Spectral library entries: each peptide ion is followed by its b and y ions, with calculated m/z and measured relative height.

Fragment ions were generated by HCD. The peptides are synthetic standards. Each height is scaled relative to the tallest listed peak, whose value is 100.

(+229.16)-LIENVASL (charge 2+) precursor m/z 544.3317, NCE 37
• 132.102  14 y_1
• 219.134  26 y_2
• 343.254  11 b_1
• 456.338  16 b_2
• 585.381  24 b_3
• 699.424  100 b_4
• 798.492  28 b_5
• 869.529  11 b_6
• 956.561  2 b_7

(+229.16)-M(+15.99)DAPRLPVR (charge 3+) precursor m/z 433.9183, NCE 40
• 175.119  100 y_1
• 186.124  6 y_3++
• 274.187  7 y_2
• 320.716  2 y_5++
• 369.243  19 y_6++
• 371.240  61 y_3
• 404.761  92 y_7++
• 408.715  8 b_5++
• 462.275  19 y_8++
• 465.257  2 b_6++
• 484.324  37 y_4
• 492.233  12 b_2
• 563.270  4 b_3

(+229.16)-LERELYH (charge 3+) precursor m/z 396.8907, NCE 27
• 156.077  63 y_1
• 314.703  7 b_3++
• 319.140  6 y_2
• 343.254  5 b_1
• 359.188  6 y_5++
• 379.224  12 b_4++
• 435.766  31 b_5++
• 472.297  6 b_2
• 517.298  100 b_6++
• 561.267  2 y_4
• 870.525  4 b_5

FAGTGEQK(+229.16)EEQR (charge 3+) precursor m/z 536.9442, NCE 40
• 175.119  53 y_1
• 219.113  45 b_2
• 276.134  9 b_3
• 303.178  75 y_2
• 432.220  19 y_3
• 459.764  10 y_5++
• 523.793  22 y_6++
• 524.785  5 b_8++
• 561.263  15 y_4
• 588.315  10 y_7++
• 616.825  49 y_8++
• 667.349  25 y_9++
• 695.860  100 y_10++
• 731.378  53 y_11++

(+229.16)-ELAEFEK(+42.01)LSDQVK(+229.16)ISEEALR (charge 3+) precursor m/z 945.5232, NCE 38
• 175.119  69 y_1
• 288.203  8 y_2
• 359.213  58 b_1
• 472.297  50 b_2
• 488.283  24 y_4
• 543.334  38 b_3
• 559.800  8 b_7++
• 587.853  10 y_8++
• 616.342  4 b_8++
• 617.325  6 y_5
• 637.388  11 y_9++
• 672.377  66 b_4
• 701.417  100 y_10++
• 704.357  36 y_6
• 758.930  12 y_11++
• 802.446  15 y_12++
• 817.441  23 y_7
• 819.445  34 b_5
• 858.988  9 y_13++
• 944.041  11 y_14++
• 948.488  39 b_6
• 1008.562  7 y_15++
• 1009.564  22 b_13++
• 1066.106  13 b_14++
• 1082.097  9 y_16++
• 1109.622  4 b_15++
• 1118.593  36 b_7
• 1146.618  5 y_17++
• 1174.144  6 b_16++
• 1174.699  20 y_8
• 1182.136  15 y_18++
• 1231.677  17 b_8
• 1238.678  23 y_19++
• 1273.768  11 y_9
• 1274.183  7 b_18++
• 1330.725  10 b_19++
• 1401.826  7 y_10
• 1433.736  16 b_10
• 1516.853  5 y_11
• 1561.795  4 b_11
• 1603.885  12 y_12